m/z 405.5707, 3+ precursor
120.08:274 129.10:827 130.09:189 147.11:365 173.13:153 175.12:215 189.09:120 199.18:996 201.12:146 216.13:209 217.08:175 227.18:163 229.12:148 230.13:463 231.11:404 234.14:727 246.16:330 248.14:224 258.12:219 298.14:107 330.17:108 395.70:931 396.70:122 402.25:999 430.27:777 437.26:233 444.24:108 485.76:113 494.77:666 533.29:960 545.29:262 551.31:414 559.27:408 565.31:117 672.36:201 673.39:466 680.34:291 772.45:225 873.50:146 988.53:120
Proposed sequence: LIDTVKDPVSK
Reliability: 99%
Other possibilities: nothing close
Calculated mass: 1213.6918 Da | Precursor mass error: -1.3 ppm | Share of listed intensity explained: 56% | Observed mass: 1213.690 Da
Peak identities:
- a2, 199.18
- y1-H2O, 129.10
- y4, 430.27
- y2, 234.14
- y9 2+, 494.77
- y6, 673.39
- y10 2+, 551.31
- y1, 147.11
- y5, 545.29
- y8 2+, 437.26
- y7, 772.45
- y2-H2O, 216.13
- y1-NH3, 130.09
- int. DT, 217.08
- b2, 227.18
- int. TV-CO, 173.13
- int. ID, 229.12
- int. TV, 201.12
- y8, 873.50
- y9, 988.53
- int. DT-CO, 189.09
- y9-H2O 2+, 485.76
- int. IDT, 330.17
- int. DTVK, 444.24

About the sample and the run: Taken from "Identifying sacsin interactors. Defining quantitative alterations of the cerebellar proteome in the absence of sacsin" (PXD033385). Species in the dataset: Homo sapiens and Mus musculus. Experimental condition: strain: C57BL/6; material: cerebellum; genotype: wild type; extract: whole tissue lysate (8 M urea); method: Orbitrap Exploris 480. The protease here was trypsin. Peptide fragmentation: HCD.